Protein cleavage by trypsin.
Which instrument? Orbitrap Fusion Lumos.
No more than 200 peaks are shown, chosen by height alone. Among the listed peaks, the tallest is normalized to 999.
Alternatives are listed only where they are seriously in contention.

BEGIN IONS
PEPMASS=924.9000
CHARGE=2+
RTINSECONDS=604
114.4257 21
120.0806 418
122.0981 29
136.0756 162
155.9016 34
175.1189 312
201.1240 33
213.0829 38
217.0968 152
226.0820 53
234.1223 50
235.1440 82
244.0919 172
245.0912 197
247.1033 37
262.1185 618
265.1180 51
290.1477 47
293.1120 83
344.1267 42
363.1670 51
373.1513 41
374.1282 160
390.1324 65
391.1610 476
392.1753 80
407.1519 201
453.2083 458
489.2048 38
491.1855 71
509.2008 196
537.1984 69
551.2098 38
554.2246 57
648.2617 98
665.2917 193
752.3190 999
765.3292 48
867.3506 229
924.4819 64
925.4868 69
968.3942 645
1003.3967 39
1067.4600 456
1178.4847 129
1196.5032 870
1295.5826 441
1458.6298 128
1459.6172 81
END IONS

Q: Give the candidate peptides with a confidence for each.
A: FNEYVEVTDSPDYDR
Match probability: 0.99
Other candidates: -

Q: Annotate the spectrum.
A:
- 752.3190: y6
- 1196.5032: y10
- 968.3942: y8
- 262.1185: b2
- 391.1610: b3
- 453.2083: y3
- 1067.4600: y9
- 1295.5826: y11
- 120.0806: F immonium
- 175.1189: y1
- 867.3506: y7
- 245.0912: b2-NH3
- 665.2917: y5
- 244.0919: internal NE
- 136.0756: Y immonium
- 374.1282: b3-NH3
- 1178.4847: y10-H2O
- 1458.6298: y12
- 648.2617: y5-NH3
- 293.1120: internal EY
- 537.1984: b4-NH3
- 554.2246: b4
- 226.0820: internal NE-H2O
- 363.1670: a3
- 265.1180: internal EY-CO
- 234.1223: a2
- 290.1477: y2
- 373.1513: b3-H2O
- 551.2098: y4-NH3
- 201.1240: internal VT

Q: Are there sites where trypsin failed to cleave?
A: Missed sites: 0.

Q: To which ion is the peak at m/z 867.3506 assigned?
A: The ion at m/z 867.3506 is y7, corresponding to the last 7 residues (DSPDYDR), charge 1+.

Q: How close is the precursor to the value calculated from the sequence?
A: Compared with the calculated m/z (924.8998), the error amounts to +0.2 ppm.

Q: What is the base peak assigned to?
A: m/z: 752.3190 | Ion: y6 | Description: the last 6 residues (SPDYDR), charge 1+